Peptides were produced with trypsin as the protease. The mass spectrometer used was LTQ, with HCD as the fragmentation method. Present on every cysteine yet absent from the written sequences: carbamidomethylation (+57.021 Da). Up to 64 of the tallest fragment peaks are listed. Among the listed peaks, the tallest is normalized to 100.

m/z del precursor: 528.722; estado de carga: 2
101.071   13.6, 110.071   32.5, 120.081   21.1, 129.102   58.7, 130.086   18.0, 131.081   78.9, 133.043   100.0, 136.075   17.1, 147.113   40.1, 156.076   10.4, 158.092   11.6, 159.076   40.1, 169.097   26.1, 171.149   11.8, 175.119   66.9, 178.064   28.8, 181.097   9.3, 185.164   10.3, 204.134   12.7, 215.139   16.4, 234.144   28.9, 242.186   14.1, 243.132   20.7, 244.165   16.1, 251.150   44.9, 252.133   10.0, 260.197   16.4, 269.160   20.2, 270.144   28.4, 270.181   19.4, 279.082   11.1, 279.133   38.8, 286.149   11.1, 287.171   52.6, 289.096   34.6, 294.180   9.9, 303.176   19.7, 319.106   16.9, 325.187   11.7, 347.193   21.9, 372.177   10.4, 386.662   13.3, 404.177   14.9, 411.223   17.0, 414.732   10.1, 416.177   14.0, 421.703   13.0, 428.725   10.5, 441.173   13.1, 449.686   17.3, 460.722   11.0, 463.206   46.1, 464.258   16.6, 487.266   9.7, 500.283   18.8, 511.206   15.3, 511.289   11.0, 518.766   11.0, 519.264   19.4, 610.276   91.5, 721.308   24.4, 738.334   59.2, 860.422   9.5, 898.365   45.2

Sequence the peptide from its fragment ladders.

Precursor neutral mass is 1055.429 Da (m/z 528.722, charge state 2+).

y series, reading in from the C-terminus, initial value water plus a proton (19.018):
y1 175.119: +156.101 = R
y2 303.176: +128.057 = Q
y3 463.206: +160.030 = C(+57.02)
y4 610.276: +147.070 = F
y5 738.334: +128.058 = Q
y6 898.365: +160.031 = C(+57.02)
MH+ minus the last y ion: 158.07 = a gap that may be A + S, or G + T (this step gives no order)

Beginning at a proton (1.007), read the b ions from the N-terminus:
b2 159.076: +158.069 = a gap that may be A + S, or G + T (this step gives no order)
b3 319.106: +160.030 = C(+57.02)

Result: [158.069 Da]CQFCQR, incomplete where a mass is shown.

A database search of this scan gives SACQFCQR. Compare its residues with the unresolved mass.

158.069 Da is SA, whose residues add up to 158.069.
Calculated mass 1055.428 Da; observed 1055.429 Da.

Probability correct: 99%
Fragment annotation: [(133.043, "immonium C(cam)"), (610.276, "y4"), (131.081, "a2"), (175.119, "y1"), (738.334, "y5"), (463.206, "y3"), (898.365, "y6"), (159.076, "b2"), (721.308, "y5-NH3"), (120.081, "immonium F"), (303.176, "y2"), (449.686, "y6^2+"), (319.106, "b3"), (101.071, "immonium Q"), (441.173, "y6-NH3^2+"), (158.092, "y1-NH3"), (286.149, "y2-NH3")]